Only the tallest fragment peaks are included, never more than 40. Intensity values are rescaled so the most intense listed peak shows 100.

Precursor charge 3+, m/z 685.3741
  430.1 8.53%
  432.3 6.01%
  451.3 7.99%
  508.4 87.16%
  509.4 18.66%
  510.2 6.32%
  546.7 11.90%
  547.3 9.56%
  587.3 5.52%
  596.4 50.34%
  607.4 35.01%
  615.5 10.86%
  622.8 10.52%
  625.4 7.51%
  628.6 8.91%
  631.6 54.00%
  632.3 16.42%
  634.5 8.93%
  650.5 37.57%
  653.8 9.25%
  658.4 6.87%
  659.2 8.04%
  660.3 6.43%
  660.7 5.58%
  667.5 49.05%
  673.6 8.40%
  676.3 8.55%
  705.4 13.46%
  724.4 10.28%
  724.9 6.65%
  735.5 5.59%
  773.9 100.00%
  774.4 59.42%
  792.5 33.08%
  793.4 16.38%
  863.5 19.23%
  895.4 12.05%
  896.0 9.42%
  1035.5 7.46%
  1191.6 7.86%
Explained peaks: none
Proposed peptides: unassigned

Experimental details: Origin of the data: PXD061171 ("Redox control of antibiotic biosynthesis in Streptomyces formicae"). Sample organism: Streptomyces formicae. Sample conditions: material: whole-cell biomass; medium: SFM agar; time: 5 days growth. Protein cleavage by trypsin. Fragment spectra were generated by CID and measured on Orbitrap Eclipse. Fragment masses are of low resolution, good to about 0.5 m/z.